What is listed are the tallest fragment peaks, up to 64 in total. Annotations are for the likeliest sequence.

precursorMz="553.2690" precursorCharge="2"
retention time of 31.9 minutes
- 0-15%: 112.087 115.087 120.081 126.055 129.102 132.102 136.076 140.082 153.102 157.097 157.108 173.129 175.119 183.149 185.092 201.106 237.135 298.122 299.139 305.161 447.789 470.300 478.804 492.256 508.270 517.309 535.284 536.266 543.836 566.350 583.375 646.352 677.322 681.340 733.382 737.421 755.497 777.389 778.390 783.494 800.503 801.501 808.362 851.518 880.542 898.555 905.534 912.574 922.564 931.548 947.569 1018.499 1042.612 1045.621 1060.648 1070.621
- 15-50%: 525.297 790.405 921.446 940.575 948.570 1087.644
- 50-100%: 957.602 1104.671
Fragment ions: 132.102 y1, 517.309 y4, 646.352 y5, 733.382 y6, 790.405 y7, 921.446 y8, 1018.499 y9, 185.092 b2, 298.122 b3-H2O, 157.097 a2, 112.087 imm R-NH3
Top candidate: SPMGSEQTRL (prob. 90%)
Chemical formula: C44H76N14O17S
Calculated mass: 1104.5234 Da
Cleavages seen: 7 of 9
Species: Homo sapiens
Residues whose order the peaks leave open: Q7-R9

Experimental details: Source species: Homo sapiens. The sample: material: lung tumor tissue; clinical group: non-small cell lung carcinoma; extract: MHC class I immunoprecipitation (W6/32), eluted peptides. These are peptides measured without any protease digest. Note that the instrument was orbitrap.